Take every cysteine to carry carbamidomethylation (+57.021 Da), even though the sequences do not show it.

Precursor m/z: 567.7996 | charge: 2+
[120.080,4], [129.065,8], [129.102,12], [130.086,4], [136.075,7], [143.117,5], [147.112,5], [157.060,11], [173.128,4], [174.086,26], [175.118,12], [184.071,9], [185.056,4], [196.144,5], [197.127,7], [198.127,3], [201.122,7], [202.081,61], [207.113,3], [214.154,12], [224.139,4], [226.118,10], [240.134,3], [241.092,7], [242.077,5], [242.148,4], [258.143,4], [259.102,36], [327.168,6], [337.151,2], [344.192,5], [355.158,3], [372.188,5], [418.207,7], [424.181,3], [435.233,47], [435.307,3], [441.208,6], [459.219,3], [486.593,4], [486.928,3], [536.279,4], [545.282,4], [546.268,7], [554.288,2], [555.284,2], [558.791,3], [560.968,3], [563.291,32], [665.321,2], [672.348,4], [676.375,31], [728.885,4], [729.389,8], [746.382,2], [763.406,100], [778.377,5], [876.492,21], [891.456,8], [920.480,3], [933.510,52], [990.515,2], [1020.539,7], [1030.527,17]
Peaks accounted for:
y1: 175.118
y3: 435.233
y4: 563.291
y5: 676.375
y6: 763.406
y7: 876.492
y8: 933.510
y9: 1020.539
b2: 202.081
b3: 259.102
b4: 372.188
b5: 459.219
y3-NH3: 418.207
y4-H2O: 545.282
y4-NH3: 546.268
y6-NH3: 746.382
b2-H2O: 184.071
b2-NH3: 185.056
b3-H2O: 241.092
b3-NH3: 242.077
b4-NH3: 355.158
b5-H2O: 441.208
b6-H2O: 554.288
a2: 174.086
a4: 344.192
prec-H2O++: 558.791
internal LS-CO: 173.128
internal LS: 201.122
internal IQ-CO: 214.154
internal QP: 226.118
internal SGL-H2O: 240.134
internal IQ: 242.148
internal SGL: 258.143
immonium Y: 136.075
Proposed peptide: NSGLSIQPYR, firm, 99%
Modifications: none
Elemental formula: C49H79N15O16
Intensity explained: 78%
Bond coverage: 8 of 9
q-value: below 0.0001
Organism: Caenorhabditis elegans
Neutral mass: 1133.585 Da
Order not fixed by the main ion series: P8-Y9

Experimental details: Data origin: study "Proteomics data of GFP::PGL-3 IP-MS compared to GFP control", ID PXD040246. The specimen is from Caenorhabditis elegans. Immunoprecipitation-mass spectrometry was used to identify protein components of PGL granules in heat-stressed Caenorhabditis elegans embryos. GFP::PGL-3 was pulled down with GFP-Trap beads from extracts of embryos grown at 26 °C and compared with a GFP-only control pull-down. The sample: material: embryos; treatment: heat stress (26 °C); extract: GFP-Trap immunoprecipitation. Protein digestion was performed with trypsin. MS instrument: Orbitrap Exploris 480 | fragmentation: HCD.